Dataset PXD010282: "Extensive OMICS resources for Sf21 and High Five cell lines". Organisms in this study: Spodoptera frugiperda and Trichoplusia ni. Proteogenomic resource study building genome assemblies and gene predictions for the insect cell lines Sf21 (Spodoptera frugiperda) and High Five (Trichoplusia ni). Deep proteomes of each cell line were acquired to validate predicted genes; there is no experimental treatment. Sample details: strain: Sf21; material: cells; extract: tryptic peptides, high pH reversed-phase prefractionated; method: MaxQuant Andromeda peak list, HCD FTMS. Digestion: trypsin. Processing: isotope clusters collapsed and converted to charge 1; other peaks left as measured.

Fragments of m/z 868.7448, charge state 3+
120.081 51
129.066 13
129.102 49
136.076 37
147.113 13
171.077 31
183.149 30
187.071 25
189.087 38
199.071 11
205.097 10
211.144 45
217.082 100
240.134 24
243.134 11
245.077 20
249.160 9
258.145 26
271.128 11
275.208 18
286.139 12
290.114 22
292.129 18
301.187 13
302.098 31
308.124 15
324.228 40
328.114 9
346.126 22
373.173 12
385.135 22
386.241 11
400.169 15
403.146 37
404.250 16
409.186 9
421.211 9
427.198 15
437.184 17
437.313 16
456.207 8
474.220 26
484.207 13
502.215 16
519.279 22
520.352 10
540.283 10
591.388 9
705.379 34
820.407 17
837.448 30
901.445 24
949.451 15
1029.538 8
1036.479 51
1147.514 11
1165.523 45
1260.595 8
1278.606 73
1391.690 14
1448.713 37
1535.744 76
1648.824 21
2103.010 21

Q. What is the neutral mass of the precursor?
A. (m/z − 1.00728) × 3 = 2603.213 Da.

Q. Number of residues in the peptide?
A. 24 amino acid residues.

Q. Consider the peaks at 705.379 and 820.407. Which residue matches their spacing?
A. The match is aspartate (D): gap 115.028, residue mass 115.027.

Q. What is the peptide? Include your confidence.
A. TDEGVFGSYISGILESEDSVDEKK
Match confidence: firm, 99%

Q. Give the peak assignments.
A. b2 = 217.082, y14 = 1535.744, y11 = 1278.606, y9 = 1036.479, immonium F = 120.081, y1-H2O = 129.102, y10 = 1165.523, a2 = 189.087, y13 = 1448.713, immonium Y = 136.076, b4 = 403.146, y6 = 705.379, DEG internal = 302.098, a5 = 474.220, EK internal = 258.145, EG internal = 187.071, EK-H2O internal = 240.134, b4-H2O = 385.135, y4 = 519.279, GSY-H2O internal = 290.114, b3 = 346.126, y15 = 1648.824, y19 = 2103.010, DE internal = 245.077, FGS internal = 292.129, y2 = 275.208, y7 = 820.407, b5 = 502.215, y3 = 404.250, GSY internal = 308.124, y8 = 949.451, y12 = 1391.690, y1 = 147.113, b5-H2O = 484.207, EGV internal = 286.139, DEK internal = 373.173, y10-H2O = 1147.514, b2-H2O = 199.071, y3-H2O = 386.241, LE internal = 243.134, FG internal = 205.097, GSYI internal = 421.211, b3-H2O = 328.114, y11-H2O = 1260.595

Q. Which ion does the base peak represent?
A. It is b2 at m/z 217.082: the first 2 residues (TD), charge 1+.

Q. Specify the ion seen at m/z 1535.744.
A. That peak, m/z 1535.744, is y14: the last 14 residues (SGILESEDSVDEKK), charge 1+.

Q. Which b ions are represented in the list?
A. b2, b3, b4 and b5.